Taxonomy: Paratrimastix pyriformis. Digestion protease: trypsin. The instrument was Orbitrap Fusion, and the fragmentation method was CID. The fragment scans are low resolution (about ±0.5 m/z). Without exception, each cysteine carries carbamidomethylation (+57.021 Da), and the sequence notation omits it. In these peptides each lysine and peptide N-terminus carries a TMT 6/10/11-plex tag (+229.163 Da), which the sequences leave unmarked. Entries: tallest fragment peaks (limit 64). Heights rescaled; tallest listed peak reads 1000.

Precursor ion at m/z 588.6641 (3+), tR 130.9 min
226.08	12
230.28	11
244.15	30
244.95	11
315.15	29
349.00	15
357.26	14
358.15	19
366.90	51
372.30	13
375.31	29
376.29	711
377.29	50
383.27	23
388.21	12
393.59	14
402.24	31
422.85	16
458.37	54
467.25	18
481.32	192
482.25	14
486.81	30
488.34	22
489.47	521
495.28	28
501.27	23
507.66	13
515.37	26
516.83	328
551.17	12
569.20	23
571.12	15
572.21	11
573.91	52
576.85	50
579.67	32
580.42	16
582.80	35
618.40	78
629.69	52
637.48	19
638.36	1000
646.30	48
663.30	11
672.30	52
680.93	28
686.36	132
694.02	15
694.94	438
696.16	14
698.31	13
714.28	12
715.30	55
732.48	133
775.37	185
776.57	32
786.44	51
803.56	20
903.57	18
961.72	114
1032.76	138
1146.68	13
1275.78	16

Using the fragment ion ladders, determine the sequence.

Neutral precursor mass: 1762.970 Da, from m/z 588.6641 at charge 3+.

Reading from the C-terminal end, the y series starts at water plus a proton (19.018):
y1 376.29: +357.27 = K(+229.16)
y2 489.47: +113.18 = L/I
y3 618.40: +128.93 = E
y4 732.48: +114.08 = N
y5 803.56: +71.08 = A
Difference between MH+ and the last y ion: 960.42 = an unassigned stretch

The b series is read from the N-terminus and starts from a proton (1.007):
b? 515.37: +514.36 = possibly E + R, or V + W, after taking off the terminal +229.16 (order not shown)
b? 646.30: +130.93 = M
b? 775.37: +129.07 = E
b? 961.72: +186.35 = W
b? 1032.76: +71.04 = A

From these steps alone: [gap 514.36]MEWANELK. L is written for L/I.

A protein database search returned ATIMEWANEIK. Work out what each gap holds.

The gap of 514.36 is [TMT6plex]-ATI, calculated 514.332.
Calculated mass 1762.969 Da; observed 1762.970 Da.

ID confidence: 99%
Peak annotations: 376.29 = y1, 489.47 = y2, 618.40 = y3, 732.48 = y4, 366.90 = y4++, 803.56 = y5, 495.28 = y6++, 515.37 = b3, 646.30 = b4, 775.37 = b5, 961.72 = b6, 481.32 = b6++, 1032.76 = b7, 516.83 = b7++, 573.91 = b8++, 638.36 = b9++, 694.94 = b10++, 786.44 = y5-NH3, 582.80 = precursor-H2O+++, 377.29 = y1 isotope